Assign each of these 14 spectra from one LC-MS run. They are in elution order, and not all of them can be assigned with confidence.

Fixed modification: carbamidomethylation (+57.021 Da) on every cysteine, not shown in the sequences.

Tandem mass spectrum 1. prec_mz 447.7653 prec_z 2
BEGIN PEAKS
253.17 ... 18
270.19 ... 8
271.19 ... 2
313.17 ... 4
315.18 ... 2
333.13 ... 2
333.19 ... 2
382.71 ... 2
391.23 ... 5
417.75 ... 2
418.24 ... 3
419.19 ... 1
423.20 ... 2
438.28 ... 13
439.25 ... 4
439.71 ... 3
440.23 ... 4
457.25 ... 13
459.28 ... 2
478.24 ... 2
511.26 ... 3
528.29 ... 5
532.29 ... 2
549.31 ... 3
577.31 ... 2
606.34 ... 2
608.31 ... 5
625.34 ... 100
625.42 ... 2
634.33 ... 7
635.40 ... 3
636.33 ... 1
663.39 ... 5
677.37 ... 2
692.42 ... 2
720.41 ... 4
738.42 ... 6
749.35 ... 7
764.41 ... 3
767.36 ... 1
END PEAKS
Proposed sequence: LRPAPQGR
Est. probability: 99%
PTMs: none; Formula: C38H67N15O10; Intensity explained: 78%; Order taken from the database: P5-Q6
Peak identities:
y6 625.34
b2-NH3 253.17
y4 457.25
b4 438.28
b2 270.19
y5 528.29
b6 663.39
y6-NH3 608.31
y7^2 391.23
y4-NH3 440.23
y6^2 313.17
prec-NH3^2 439.25
b7 720.41
a6 635.40
y7-NH3 764.41
y5-NH3 511.26
a7 692.42
y7-NH3^2 382.71

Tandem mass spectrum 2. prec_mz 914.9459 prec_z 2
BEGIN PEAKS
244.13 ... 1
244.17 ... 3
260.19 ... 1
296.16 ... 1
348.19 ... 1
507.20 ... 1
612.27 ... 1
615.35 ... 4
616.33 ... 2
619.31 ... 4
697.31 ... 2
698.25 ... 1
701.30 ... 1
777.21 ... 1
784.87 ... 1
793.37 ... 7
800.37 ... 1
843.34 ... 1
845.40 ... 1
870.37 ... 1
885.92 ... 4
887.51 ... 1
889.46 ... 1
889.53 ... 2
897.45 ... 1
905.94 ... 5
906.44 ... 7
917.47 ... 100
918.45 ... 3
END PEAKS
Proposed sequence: EAEKENHLMKPYDPK
Est. probability: 60%
Peak identities:
prec-NH3^2 906.44
b13^2 793.37
prec-H2O^2 905.94
y5 619.31
y2 244.17
b13-NH3^2 784.87
b6 701.30

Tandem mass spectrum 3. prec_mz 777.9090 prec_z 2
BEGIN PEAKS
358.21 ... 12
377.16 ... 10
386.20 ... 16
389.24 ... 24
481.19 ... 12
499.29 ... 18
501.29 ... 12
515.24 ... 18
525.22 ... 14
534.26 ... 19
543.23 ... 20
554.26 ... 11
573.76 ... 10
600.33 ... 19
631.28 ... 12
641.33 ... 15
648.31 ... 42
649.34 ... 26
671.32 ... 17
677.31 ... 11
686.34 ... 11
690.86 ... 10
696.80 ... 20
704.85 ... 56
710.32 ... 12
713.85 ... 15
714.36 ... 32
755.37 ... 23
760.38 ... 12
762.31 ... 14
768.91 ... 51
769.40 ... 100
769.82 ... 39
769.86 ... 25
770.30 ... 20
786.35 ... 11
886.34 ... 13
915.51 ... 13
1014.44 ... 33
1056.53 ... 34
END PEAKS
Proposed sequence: KEGAITSLNHDEIK
Est. probability: 99%
PTMs: none; Formula: C66H111N19O24; Intensity explained: 51%; Order taken from the database: G3-A4, S7-L8, H10-D11
Peak identities:
prec-NH3^2 769.40
b13^2 704.85
prec-H2O^2 768.91
b12^2 648.31
y9 1056.53
y12^2 649.34
y3 389.24
y6 755.37
b6 600.33
b5 499.29
b4 386.20
y13^2 713.85
y5 641.33
a4 358.21

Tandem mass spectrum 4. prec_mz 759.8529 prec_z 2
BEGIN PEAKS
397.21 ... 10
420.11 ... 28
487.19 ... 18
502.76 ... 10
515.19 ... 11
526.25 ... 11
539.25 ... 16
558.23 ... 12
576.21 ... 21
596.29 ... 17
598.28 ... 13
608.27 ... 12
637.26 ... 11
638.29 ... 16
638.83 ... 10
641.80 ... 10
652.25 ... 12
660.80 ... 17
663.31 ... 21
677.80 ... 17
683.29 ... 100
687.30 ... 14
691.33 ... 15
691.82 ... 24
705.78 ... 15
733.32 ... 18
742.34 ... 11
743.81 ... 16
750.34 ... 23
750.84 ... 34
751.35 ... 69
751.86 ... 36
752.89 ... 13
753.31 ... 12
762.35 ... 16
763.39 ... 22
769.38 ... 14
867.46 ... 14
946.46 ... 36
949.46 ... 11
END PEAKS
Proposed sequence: HDDFHVSGYGVSAK
Est. probability: 90%
PTMs: none; Formula: C67H95N19O22; Intensity explained: 24%; Order taken from the database: D2-F4, V6-G10, V11-K14
Peak identities:
prec-NH3^2 751.35
prec-H2O^2 750.84
b13-H2O^2 677.80
y13^2 691.33
y9 867.46
b5 652.25
b10^2 558.23
b4 515.19
y10^2 502.76

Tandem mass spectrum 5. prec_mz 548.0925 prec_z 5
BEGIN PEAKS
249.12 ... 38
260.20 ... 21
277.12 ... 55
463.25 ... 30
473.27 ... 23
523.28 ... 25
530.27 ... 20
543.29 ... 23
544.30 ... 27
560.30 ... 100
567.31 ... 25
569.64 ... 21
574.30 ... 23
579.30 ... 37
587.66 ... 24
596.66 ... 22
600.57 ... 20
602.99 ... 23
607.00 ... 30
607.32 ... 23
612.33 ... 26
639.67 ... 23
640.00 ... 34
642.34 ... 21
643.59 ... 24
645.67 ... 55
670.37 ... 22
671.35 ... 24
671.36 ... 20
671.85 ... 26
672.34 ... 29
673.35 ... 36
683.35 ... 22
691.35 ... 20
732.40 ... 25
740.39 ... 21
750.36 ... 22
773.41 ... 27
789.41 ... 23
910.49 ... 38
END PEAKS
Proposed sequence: FELGKDVEFHGKPLHVTIEPNTTK
Est. probability: 90%
PTMs: none; Formula: C125H194N32O37; Intensity explained: 31%; Order taken from the database: F1-E2, L3-V7, F9-T17, I18-E19, N21-K24
Peak identities:
y5 560.30
b17^3 645.67
b2 277.12
a2 249.12
y4 463.25
y16^3 607.00
b6-H2O 672.34
b7 789.41

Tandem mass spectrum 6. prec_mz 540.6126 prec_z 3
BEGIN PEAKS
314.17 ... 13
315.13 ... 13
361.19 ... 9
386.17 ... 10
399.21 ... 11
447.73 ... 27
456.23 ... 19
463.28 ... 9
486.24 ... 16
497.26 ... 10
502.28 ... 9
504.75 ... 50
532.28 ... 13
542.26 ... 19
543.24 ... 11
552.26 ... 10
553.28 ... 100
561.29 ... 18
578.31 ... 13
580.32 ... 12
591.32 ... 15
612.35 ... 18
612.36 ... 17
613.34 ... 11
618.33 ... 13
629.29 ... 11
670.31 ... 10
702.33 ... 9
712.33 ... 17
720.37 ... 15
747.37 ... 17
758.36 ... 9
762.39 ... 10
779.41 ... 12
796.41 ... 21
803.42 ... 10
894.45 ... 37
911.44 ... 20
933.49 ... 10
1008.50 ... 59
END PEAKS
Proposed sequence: NAEAIIPDAFDSTKK
Est. probability: 99%
PTMs: none; Formula: C71H114N18O25; Intensity explained: 33%; Order taken from the database: N1-E3, A9-F10, S12-K15
Peak identities:
y9 1008.50
y9^2 504.75
y7 796.41
y8 911.44
y8^2 456.23
y10^2 561.29
internal-EAI 314.17
y5 578.31
b3 315.13
b4 386.17
y4 463.28

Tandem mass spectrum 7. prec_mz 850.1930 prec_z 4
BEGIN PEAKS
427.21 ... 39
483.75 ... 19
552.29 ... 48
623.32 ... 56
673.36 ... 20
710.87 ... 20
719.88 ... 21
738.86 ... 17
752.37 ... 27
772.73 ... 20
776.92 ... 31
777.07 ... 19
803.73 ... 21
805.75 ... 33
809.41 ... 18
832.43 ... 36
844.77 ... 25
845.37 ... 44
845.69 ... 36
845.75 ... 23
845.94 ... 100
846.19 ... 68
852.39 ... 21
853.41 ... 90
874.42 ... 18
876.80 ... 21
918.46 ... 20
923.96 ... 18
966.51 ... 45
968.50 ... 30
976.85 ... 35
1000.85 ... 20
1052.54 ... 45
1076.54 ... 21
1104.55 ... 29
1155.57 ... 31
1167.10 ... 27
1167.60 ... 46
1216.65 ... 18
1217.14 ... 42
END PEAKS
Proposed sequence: ATNLALDKQDGPTILVGHSWGGTVITEAGNHPK
Est. probability: 90%
PTMs: none; Formula: C149H237N43O48; Intensity explained: 61%; Order taken from the database: T2-I14, G17-T23, N30-K33
Peak identities:
prec-NH3^4 845.94
y8 853.41
prec-NH3^4 M+1 846.19
y6 623.32
y5 552.29
b23^2 M+1 1167.60
b10-H2O 1052.54
y9 966.51
y8^2 427.21
y32^4 832.43
prec-H2O^4 845.69
b29^3 968.50
b23^2 1167.10
y7 752.37
b14^2 719.88
b14-H2O^2 710.87
y9^2 483.75
y18^2 923.96
y17^2 874.42
b24^2 1216.65

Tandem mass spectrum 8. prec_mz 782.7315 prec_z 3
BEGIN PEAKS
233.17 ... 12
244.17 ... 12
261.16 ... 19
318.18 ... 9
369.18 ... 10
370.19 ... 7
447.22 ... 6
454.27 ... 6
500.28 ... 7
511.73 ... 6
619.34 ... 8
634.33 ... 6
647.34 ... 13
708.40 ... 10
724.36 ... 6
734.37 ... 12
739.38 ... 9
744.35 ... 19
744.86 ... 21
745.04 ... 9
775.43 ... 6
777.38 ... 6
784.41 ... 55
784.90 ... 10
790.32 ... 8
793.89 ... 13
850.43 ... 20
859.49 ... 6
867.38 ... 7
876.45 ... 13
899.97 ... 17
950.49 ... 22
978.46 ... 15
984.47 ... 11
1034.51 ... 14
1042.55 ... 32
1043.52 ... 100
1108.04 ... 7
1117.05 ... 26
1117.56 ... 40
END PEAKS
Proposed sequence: LFGETVIVGSSKDDNYTYIPK
Est. probability: 99%
PTMs: none; Formula: C107H164N24O35; Intensity explained: 67%; Order taken from the database: G9-N15, Y16-I19, P20-K21
Peak identities:
y19^2 1043.52
y6 784.41
y20^2 M+1 1117.56
y20^2 1117.05
y17^2 950.49
y15^2 850.43
y13^2 744.35
b2 261.16
y16^2 899.97
y19-H2O^2 1034.51
y14^2 793.89
b6 647.34
a2 233.17
y2 244.17
b3 318.18
y20^3 745.04
a6 619.34
y20-H2O^2 1108.04
b8 859.49
b4 447.22

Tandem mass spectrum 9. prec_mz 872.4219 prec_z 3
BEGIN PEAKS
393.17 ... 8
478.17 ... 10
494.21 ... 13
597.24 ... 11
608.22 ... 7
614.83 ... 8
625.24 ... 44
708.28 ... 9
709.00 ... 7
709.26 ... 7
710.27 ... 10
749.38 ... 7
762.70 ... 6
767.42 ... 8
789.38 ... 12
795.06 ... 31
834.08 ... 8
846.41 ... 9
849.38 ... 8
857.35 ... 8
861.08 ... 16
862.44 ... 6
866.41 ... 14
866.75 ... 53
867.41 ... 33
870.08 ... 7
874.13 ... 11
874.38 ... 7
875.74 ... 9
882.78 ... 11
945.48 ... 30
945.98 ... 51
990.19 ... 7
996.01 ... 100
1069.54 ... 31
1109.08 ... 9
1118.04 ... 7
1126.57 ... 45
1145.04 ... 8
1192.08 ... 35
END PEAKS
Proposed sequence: TMMNFTFPDVEDEVWKEQLKK
Est. probability: 90%
PTMs: none; Formula: C118H179N27O36S2; Intensity explained: 68%; Order taken from the database: T1-M2, F7-K21
Peak identities:
y16^2 996.01
prec-NH3^3 866.75
y15^2 M+1 945.98
y18^2 1126.57
b5 625.24
y19^2 1192.08
y19^3 795.06
y17^2 1069.54
y15^2 945.48
prec-H2O^3 866.41
internal-MNFT 494.21
b4 478.17
b6-H2O 708.28
b5-NH3 608.22
b6-NH3 709.26
y18-NH3^2 1118.04

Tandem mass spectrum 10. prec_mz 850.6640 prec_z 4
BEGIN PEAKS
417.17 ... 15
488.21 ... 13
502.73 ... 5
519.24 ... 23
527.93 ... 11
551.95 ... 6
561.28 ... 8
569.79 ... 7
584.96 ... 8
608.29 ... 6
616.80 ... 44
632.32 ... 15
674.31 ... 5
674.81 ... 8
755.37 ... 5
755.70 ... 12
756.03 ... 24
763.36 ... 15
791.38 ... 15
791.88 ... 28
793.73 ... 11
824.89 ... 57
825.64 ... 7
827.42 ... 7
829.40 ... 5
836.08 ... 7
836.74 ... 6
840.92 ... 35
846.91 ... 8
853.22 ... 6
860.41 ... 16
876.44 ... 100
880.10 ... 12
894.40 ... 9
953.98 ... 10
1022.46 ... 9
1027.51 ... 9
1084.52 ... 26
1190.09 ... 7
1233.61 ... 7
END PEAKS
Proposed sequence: STKEPASHWITGTQGVAPGFDPLQMMIDEAGK
Est. probability: 90%
PTMs: none; Formula: C149H231N39O48S2; Intensity explained: 77%; Order taken from the database: S1-G15, P18-F20, D28-K32
Peak identities:
b17^2 876.44
y15^2 824.89
y11^2 616.80
b16^2 840.92
b15^2 M+1 791.88
b21^2 1084.52
b22^3 M+1 756.03
y5 519.24
y16^2 860.41
internal-PGFD 417.17
y7 763.36
b15^2 791.38
y6 632.32
b22^3 755.70
b15^3 527.93
y8 894.40
y9 1022.46
y12^2 M+1 674.81
b24^3 836.08
y11-NH3^2 608.29
y9-H2O^2 502.73
y12^2 674.31

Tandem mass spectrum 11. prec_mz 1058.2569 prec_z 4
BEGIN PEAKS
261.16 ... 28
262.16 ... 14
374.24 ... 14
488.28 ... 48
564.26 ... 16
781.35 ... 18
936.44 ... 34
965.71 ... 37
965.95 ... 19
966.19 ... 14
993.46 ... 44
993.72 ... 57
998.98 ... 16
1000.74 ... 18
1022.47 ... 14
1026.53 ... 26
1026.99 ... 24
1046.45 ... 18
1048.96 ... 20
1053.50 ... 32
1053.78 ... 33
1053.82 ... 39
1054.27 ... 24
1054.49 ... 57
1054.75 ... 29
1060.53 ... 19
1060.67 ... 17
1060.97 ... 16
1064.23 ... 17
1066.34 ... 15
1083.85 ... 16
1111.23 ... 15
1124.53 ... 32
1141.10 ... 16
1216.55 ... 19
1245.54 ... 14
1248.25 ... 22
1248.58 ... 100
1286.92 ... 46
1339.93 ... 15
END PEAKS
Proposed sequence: IFINPIYPDYHTELFPDSILNNESPQDYIENEPHR
Est. probability: 60%
Peak identities:
y21-H2O^2 1248.58
b4 488.28
b2 261.16
y31^3 1248.25
y6 781.35
b3 374.24

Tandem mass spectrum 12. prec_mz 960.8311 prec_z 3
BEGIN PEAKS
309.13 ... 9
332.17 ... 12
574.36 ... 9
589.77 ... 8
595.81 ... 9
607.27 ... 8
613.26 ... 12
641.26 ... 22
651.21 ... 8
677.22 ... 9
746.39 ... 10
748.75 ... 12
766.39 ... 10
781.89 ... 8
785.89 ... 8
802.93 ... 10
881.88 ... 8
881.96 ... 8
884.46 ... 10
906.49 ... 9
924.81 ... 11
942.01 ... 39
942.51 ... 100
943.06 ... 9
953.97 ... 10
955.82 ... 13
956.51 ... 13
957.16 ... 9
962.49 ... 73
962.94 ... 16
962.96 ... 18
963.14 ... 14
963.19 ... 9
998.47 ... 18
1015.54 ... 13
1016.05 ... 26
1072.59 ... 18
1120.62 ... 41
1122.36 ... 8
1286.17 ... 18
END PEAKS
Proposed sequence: FYSENPLFPIANTIADINIDMIGRR
Est. probability: 60%
Peak identities:
y20^2 1120.62
y17^2 942.01
y18^2 M+1 1016.05
b5 641.26
b8 998.47
y8-H2O 956.51
y18^2 1015.54
a5 613.26
y16-H2O^2 884.46

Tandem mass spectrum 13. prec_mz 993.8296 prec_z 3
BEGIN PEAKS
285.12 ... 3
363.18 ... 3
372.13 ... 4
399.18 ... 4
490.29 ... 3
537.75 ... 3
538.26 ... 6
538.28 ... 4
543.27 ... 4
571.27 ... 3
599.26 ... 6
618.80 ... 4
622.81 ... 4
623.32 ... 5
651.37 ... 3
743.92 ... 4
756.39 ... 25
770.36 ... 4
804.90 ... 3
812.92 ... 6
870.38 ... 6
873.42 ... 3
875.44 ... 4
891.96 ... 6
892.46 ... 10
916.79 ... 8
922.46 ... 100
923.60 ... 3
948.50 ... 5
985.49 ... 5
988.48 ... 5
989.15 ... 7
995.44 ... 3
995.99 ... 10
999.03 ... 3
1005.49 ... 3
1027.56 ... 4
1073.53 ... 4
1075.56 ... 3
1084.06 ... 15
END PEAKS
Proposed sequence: DVPNCDLNGVLGTLPGIIGNMMAHETLK
Est. probability: 85%
Could also be: DVPNCNLNGVLGTLPGIIGNMMAHETLK selected as M+1 (confidence 5%)
Another sequence also explains some of the peaks.
PTMs: only the fixed ones; Formula: C127H211N35O41S3; Intensity explained: 54%; Order taken from the database: D1-V2, P3-V10, G12-T13, P15-I17, I18-G19, N20-H24, E25-K28
Peak identities, assuming the first:
y26^3 922.46
y14^2 756.39
y17^2 M+1 892.46
y17^2 891.96
y15^2 812.92
y11^2 M+1 623.32
y18^2 948.50
y11^2 622.81
y9^2 537.75
y4 490.29

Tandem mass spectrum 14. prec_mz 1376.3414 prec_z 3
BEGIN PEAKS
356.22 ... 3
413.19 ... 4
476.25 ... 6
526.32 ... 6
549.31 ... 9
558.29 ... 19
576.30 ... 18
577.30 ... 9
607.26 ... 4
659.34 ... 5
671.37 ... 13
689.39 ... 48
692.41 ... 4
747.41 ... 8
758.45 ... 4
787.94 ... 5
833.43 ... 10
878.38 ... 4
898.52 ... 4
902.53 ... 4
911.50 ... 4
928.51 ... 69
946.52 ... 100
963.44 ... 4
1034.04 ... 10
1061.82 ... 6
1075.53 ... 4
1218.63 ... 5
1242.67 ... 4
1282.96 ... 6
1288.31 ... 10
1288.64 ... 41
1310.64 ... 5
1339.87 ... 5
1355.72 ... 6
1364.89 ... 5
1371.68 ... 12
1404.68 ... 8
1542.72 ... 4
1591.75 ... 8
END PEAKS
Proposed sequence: YTPTLLGSIPFMGEAEAAEVVEAANAAYDKGQGLWPTMK
Est. probability: 60%
Peak identities:
b9 946.52
b9-H2O 928.51
b6 689.39
y37^3 M+1 1288.64
b5-H2O 558.29
b5 576.30
b6-H2O 671.37
y37^3 1288.31
b8 833.43
y4 476.25
y25^2 1310.64
y29^2 1542.72

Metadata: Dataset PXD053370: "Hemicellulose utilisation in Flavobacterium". This one is from Flavobacterium sp. F52. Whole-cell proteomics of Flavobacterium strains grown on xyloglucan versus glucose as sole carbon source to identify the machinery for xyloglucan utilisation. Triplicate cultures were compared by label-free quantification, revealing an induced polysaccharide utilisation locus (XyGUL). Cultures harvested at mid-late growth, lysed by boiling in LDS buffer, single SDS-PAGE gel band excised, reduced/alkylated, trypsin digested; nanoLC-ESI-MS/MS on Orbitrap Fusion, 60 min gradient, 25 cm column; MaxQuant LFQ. Experimental condition: strain: DSM2064 (UW101); material: whole cells; medium: minimal A medium with xyloglucan. The protease used was trypsin. Acquired on Orbitrap Fusion.